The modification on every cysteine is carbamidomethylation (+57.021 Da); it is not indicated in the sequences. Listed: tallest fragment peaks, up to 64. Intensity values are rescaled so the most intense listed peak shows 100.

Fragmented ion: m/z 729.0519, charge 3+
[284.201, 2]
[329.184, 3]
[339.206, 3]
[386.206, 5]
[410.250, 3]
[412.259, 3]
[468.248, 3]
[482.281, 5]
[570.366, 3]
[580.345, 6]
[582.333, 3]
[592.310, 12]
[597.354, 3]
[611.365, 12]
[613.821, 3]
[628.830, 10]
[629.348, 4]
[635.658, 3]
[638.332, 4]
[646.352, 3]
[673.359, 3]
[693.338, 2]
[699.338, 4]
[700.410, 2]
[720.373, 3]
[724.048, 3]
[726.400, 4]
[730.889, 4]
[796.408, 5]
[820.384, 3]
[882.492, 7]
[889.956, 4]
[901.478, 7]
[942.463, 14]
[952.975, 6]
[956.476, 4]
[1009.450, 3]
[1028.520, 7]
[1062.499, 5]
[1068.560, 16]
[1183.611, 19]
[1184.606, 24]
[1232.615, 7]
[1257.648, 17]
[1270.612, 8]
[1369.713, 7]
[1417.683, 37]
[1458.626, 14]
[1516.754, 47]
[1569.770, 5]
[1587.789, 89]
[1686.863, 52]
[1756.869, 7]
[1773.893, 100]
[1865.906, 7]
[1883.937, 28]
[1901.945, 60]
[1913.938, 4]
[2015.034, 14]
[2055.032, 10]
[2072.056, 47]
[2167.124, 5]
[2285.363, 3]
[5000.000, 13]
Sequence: LGLQSVAVFSDADRDSLHVR
Estimated confidence: 99%
Modified residues: none
Calculated monoisotopic mass: 2184.1287 Da
Matched intensity: 71%
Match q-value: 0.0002
Measured neutral mass: 2184.134 Da
Order not shown by the fragments: S10-D11, A12-D13, S16-H18, V19-R20
Ion assignments:
  1773.893 y16
  1587.789 y14
  1901.945 y17
  1686.863 y15
  1516.754 y13
  2072.056 y19
  1417.683 y12
  1883.937 y17-18
  1068.560 y9
  2015.034 y18
  942.463 y17-18^2+
  611.365 y5
  2055.032 y19-17
  1270.612 y11
  882.492 y7
  1756.869 b17-18
  580.345 b6-18
  386.206 GLQS internal
  1569.770 y14-18
  956.476 b18^2+
  726.400 y6
  412.259 b4
  329.184 LQS internal
  284.201 b3

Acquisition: The sample is from Adineta vaga. The sample: material: whole animal soluble protein extract. Digestion protease: trypsin. Spectra were acquired on timsTOF Pro.